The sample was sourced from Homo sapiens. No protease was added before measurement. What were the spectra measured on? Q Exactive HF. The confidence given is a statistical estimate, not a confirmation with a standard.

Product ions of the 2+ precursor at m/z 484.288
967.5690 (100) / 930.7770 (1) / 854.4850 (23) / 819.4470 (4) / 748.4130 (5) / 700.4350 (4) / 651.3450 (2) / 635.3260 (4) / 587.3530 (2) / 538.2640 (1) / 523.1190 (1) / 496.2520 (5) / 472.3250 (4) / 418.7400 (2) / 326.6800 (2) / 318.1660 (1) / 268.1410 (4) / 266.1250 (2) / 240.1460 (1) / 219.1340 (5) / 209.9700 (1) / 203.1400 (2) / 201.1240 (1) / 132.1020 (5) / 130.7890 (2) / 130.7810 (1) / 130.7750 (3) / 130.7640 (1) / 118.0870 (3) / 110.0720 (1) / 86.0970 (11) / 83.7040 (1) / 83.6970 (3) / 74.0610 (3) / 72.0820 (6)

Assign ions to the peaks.
132.10: y1
203.14: y2
472.33: y4
587.35: y5
700.44: y6
268.14: b2
496.25: b4
326.68: b5^2+
418.74: b7^2+
635.33: b5-17
318.17: b5-17^2+
748.41: b6-17
819.45: b7-17
240.15: a2
967.57: precursor
86.10: imm(L/I)

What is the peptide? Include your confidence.
(pyro)-QRIDRLAL
Match probability: 99%

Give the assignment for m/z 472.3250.
That peak, m/z 472.3250, is y4: the last 4 residues (RLAL), charge 1+.

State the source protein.
Nuclear mitotic apparatus protein 1 (NUMA1, Q14980), residues 256 to 263.